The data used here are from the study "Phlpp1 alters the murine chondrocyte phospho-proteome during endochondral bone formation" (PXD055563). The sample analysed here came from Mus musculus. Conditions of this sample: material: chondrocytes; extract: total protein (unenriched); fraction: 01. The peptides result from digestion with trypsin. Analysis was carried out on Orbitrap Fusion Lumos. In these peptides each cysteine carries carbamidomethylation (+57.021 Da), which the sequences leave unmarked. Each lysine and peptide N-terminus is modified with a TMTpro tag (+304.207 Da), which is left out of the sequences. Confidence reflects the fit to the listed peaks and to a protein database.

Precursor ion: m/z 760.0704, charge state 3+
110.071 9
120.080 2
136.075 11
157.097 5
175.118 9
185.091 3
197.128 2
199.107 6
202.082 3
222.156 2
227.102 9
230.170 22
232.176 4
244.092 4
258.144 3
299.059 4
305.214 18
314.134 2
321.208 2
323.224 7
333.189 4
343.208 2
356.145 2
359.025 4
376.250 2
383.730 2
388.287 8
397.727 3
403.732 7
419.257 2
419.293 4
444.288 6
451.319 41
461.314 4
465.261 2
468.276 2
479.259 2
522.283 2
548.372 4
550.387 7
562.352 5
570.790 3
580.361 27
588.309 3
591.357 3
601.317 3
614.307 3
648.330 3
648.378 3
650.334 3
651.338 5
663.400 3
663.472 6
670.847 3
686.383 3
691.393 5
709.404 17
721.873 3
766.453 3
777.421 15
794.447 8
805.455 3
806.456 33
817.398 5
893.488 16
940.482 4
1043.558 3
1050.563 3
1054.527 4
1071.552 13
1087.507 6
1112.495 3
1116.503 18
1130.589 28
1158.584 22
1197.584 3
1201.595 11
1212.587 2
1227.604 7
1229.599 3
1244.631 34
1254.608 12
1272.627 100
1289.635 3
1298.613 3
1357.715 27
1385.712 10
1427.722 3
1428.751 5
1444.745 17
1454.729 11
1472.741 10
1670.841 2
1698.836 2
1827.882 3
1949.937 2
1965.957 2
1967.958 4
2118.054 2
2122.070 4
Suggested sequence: RFGEYNSNISPEEK
Assignment confidence: confident
Modified residues: only the fixed ones | Molecular formula: C88[13C]14H158N22[15N]4O32 | Source protein: Nucleolar protein 14 (Nop14, Q8R3N1) | Location: 87-100 | Precursor neutral mass: 2277.189 Da
Peaks accounted for: 120.08 Imm-F, 136.08 Imm-Y, 157.10 int. SP-CO, 185.09 int. SP, 199.11 int. PE-CO, 202.08 int. NS, 227.10 int. PE, 305.21 intact tag, 314.13 int. SPE, 356.15 int. PEE, 397.73 b4++, 403.73 y4++, 451.32 y1, 461.31 b1, 479.26 b5++, 562.35 y2-H2O, 570.79 b7-H2O++, 580.36 y2, 591.36 b2-NH3, 648.38 b3-NH3, 691.39 y3-H2O, 709.40 y3, 766.45 a4, 777.42 b4-NH3, 794.45 b4, 806.46 y4, 893.49 y5, 940.48 b5-NH3, 1043.56 a6, 1054.53 b6-NH3, 1071.55 b6, 1130.59 a7, 1158.58 b7, 1244.63 a8, 1254.61 b8-H2O, 1272.63 b8, 1357.72 a9, 1385.71 b9, 1444.75 a10, 1454.73 b10-H2O, 1472.74 b10, 1670.84 a12, 1698.84 b12, 1827.88 b13